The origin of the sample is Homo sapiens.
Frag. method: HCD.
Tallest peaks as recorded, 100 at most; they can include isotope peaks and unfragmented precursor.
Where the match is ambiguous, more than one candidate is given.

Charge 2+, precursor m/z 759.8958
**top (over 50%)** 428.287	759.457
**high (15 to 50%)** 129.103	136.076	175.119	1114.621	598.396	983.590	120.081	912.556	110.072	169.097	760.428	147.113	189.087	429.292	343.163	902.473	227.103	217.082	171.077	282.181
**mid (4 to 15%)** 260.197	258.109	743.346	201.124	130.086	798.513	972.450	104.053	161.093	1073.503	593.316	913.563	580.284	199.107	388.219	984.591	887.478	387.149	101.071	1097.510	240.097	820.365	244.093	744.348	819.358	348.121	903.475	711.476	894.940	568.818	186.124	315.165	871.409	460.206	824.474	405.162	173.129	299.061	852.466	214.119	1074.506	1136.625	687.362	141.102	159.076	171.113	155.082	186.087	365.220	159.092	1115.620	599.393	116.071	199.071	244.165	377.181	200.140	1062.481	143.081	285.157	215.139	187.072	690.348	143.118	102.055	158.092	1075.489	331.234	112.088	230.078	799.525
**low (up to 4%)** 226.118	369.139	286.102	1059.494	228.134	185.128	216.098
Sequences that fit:
  TSSEMANSLGLPALK, confident
Formula: C64H111N17O23S | Theoretical neutral mass: 1517.7759 Da | Backbone bonds with an ion: 11 of 14 | From protein: ADP-ribosylation factor-like protein 1 (ARL1, P40616) | Protein positions: 135-149 | Taxon: Homo sapiens | Observed mass: 1517.777 Da | Order not shown by the fragments: T1-S2, S3-E4, G10-L11
Assigned peaks: Imm-E at 102.055, Imm-M at 104.053, y1-H2O at 129.103, y1-NH3 at 130.086, y1 at 147.113, a2 at 161.093, b2-H2O at 171.077, b2 at 189.087, b3-H2O at 258.109, y2 at 260.197, internal-LPA at 282.181, internal-NSL at 315.165, y3 at 331.234, internal-SEM at 348.121, b4-H2O at 387.149, b4 at 405.162, y4 at 428.287, y4 isotope at 429.292, y6 at 598.396, y7 at 711.476, y8 at 798.513, y9 at 912.556, y9 isotope at 913.563, y10 at 983.590, y10 isotope at 984.591, b11-H2O at 1073.503, b11-H2O isotope at 1074.506, y11 at 1114.621, y11 isotope at 1115.620